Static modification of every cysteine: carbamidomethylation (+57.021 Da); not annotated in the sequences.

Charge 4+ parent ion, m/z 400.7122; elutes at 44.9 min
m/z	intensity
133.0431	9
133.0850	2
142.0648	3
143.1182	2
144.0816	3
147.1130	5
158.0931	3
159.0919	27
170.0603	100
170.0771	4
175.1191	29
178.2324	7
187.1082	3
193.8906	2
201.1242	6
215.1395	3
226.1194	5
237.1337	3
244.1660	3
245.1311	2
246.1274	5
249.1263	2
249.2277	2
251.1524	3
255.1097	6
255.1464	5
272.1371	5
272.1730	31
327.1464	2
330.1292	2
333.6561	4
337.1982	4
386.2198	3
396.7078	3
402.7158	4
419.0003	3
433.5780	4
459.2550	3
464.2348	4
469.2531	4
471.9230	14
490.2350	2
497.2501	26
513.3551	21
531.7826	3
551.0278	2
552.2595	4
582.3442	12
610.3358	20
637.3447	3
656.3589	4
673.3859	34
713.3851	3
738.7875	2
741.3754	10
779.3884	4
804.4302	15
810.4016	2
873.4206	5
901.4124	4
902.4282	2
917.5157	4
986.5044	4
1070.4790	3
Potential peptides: {"WDRPQIMCIKPR": 0.99}
PTMs: only the fixed ones
Monoisotopic mass: 1598.8174 Da
Error: +1.4 ppm
Bonds covered: 8 of 11
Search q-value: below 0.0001
From protein: Neurocan core protein (Ncan, P55066)
Neutral mass: 1598.820 Da
Annotated peaks: 133.0431 imm(C(cam)); 158.0931 y1-NH3; 159.0919 imm(W); 175.1191 y1; 226.1194 internal-PQ; 245.1311 internal-IM; 255.1464 y2-NH3; 272.1371 internal-DR; 272.1730 y2; 333.6561 b5-NH3^2; 337.1982 y5^2; 402.7158 y6^2; 433.5780 y10^3; 459.2550 y7^2; 464.2348 b7^2; 471.9230 y11^3; 497.2501 internal-DRPQ; 513.3551 y4; 656.3589 y5-NH3; 673.3859 y5; 779.3884 b6-NH3; 804.4302 y6; 917.5157 y7; 1070.4790 b8-NH3

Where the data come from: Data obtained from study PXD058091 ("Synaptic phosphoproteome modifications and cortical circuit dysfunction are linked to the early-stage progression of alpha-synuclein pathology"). The material is from Mus musculus. Conditions of this sample: strain: C57; material: sensorimotor cortex homogenate; treatment: alpha-synuclein preformed fibrils; time: 3 months post-injection; extract: phosphopeptide enrichment (PolyMAC). Enzymatic digestion was performed using trypsin. Mass spectrometer Orbitrap Fusion Lumos, fragmentation HCD.